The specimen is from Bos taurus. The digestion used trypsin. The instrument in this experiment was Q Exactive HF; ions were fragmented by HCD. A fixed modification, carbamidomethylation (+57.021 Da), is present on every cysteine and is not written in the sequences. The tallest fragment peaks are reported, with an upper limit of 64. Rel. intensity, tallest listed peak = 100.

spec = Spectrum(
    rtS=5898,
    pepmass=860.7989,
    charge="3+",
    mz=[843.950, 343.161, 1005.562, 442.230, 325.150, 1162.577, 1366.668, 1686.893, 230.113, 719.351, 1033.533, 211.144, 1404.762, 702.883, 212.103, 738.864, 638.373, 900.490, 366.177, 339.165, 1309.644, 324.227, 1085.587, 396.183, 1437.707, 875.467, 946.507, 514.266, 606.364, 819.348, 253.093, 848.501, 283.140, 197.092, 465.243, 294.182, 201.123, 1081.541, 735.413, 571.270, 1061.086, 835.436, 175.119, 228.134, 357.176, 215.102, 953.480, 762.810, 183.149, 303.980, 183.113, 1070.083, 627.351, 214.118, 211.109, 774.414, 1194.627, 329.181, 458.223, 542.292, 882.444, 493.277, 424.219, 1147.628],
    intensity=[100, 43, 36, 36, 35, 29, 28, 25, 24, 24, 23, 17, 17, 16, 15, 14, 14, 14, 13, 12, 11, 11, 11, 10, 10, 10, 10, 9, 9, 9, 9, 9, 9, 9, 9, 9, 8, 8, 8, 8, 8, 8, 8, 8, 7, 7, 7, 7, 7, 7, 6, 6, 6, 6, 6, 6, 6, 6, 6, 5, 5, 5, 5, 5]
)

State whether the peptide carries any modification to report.
Yes. Mods: acetylation on the N-terminus.

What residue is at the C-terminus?
It is arginine (R).

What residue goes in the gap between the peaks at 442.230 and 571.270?
The step is 129.040; glutamate (E) has residue mass 129.043 and matches it.

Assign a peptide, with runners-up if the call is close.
{"[Acetyl]-ATQVEPLLPGGAPLLQAEDHGGLVR": 0.99}

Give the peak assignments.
{"y1+": 175.119, "int(PL-CO)": 183.149, "b2-H2O+": 197.092, "int(PL)": 211.144, "int(PGG)": 212.103, "b2+": 215.102, "int(QV)": 228.134, "int(TQ)": 230.113, "int(DH)": 253.093, "int(PGGA)": 283.140, "int(PLL)": 324.227, "b3-H2O+": 325.150, "int(TQV)": 329.181, "int(QVE-H2O)": 339.165, "b3+": 343.161, "int(QVE)": 357.176, "b4-H2O+": 424.219, "b4+": 442.230, "int(TQVE)": 458.223, "int(PGGAPL)": 493.277, "b5+": 571.270, "y6+": 638.373, "y13++": 702.883, "y17-NH3++": 835.436, "y17++": 843.950, "y8+": 882.444, "y18++": 900.490, "y9+": 953.480, "y20++": 1005.562, "y21-H2O++": 1061.086, "y21++": 1070.083, "y10+": 1081.541, "y11+": 1194.627, "y13+": 1404.762, "y17+": 1686.893}

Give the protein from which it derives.
La ribonucleoprotein 1, translational regulator (LARP1, A0AAA9S8H0), residues 2 to 26.

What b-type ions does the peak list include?
b2, b3, b4 and b5.

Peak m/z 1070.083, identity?
It is y21++ at m/z 1070.083: the last 21 residues (EPLLPGGAPLLQAEDHGGLVR), charge 2+.